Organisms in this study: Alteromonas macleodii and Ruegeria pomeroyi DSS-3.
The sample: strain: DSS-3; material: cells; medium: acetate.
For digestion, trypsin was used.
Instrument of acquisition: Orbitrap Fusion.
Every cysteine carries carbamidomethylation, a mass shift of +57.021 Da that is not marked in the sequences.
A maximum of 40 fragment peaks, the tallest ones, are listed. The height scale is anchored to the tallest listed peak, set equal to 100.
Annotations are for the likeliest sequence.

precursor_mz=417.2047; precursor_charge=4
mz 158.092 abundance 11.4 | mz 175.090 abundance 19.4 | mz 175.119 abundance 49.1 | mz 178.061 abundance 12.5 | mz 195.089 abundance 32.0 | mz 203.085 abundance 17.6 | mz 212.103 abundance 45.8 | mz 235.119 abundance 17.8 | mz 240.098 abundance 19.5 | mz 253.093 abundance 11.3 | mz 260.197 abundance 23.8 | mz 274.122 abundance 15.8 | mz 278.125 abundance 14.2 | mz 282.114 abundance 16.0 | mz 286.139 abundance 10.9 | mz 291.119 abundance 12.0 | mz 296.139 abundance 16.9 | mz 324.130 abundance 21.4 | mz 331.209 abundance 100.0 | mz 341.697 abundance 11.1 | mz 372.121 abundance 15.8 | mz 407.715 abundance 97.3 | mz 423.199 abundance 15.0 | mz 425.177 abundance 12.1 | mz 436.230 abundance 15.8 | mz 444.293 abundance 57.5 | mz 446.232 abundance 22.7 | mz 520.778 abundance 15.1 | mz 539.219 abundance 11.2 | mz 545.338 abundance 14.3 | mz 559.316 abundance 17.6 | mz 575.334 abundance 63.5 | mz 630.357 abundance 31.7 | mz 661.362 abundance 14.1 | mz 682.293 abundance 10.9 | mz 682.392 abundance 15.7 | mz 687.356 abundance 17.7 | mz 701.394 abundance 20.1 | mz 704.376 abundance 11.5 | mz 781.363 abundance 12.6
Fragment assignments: 260.197 is y2 | 278.125 is b3-H2O | 296.139 is b3 | 341.697 is y6++ | 425.177 is b4 | 520.778 is y9++ | 539.219 is b5 | 545.338 is y5 | 682.392 is y6
Call: TGHENSPNFHDAVIK (90%)
Formula: C72H108N22O24; Error: -0.6 ppm; Explained intensity: 14%; Cleavages seen: 7 of 14; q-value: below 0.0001; Taxon: Ruegeria pomeroyi